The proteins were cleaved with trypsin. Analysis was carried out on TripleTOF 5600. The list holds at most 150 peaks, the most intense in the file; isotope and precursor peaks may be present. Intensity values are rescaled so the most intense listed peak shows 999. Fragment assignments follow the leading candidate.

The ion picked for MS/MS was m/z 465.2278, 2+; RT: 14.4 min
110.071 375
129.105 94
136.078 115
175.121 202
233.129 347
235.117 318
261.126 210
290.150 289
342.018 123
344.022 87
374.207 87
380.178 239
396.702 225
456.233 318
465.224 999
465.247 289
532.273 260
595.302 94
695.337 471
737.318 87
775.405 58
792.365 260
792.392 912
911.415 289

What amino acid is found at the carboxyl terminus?
R (arginine).

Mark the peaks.
Imm-H 110.07
Imm-Y 136.08
y1 175.12
internal-PY-CO 233.13
b2 235.12
internal-PY 261.13
y2 290.15
internal-PYL 374.21
b3-H2O 380.18
y6^2 396.70
precursor-H2O^2 456.23
y4 532.27
y5 695.34
b6-H2O 737.32
y6 792.39

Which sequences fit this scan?
HPYLEDR
Confidence: almost certain
Other possibilities: none